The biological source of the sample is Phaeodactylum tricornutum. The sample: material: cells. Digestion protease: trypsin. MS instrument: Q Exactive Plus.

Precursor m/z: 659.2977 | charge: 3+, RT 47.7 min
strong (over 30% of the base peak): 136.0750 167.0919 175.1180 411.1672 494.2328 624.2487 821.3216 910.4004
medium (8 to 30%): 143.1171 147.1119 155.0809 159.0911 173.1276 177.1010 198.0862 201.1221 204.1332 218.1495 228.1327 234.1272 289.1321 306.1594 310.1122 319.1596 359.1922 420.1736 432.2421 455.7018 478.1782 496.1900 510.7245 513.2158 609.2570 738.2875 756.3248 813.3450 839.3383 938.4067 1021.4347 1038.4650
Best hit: [+57.0215]-HDWQNTVQPGFDGFDR
Conf.: 0.55
Not ruled out: H[+57.0215]DWQNTVQPGFDGFDR (0.10); HD[+57.0215]WQNTVQPGFDGFDR (0.05); another sequence or form (0.30)
Precursor neutral mass: 1974.871 Da
Marked peaks (top candidate): 155.0809 internal PG, 159.0911 imm. W, 167.0919 a1, 173.1276 internal TV-CO, 175.1180 y1, 201.1221 internal TV, 228.1327 internal VQ, 310.1122 b2, 411.1672 b6-H2O++, 420.1736 b6++, 455.7018 y8++, 478.1782 b3-H2O, 494.2328 y4, 496.1900 b3, 510.7245 y9-H2O++, 609.2570 y5, 624.2487 b4, 738.2875 b5, 756.3248 y6, 813.3450 y7, 821.3216 b6-H2O, 839.3383 b6, 910.4004 y8, 938.4067 b7, 1021.4347 y9-NH3, 1038.4650 y9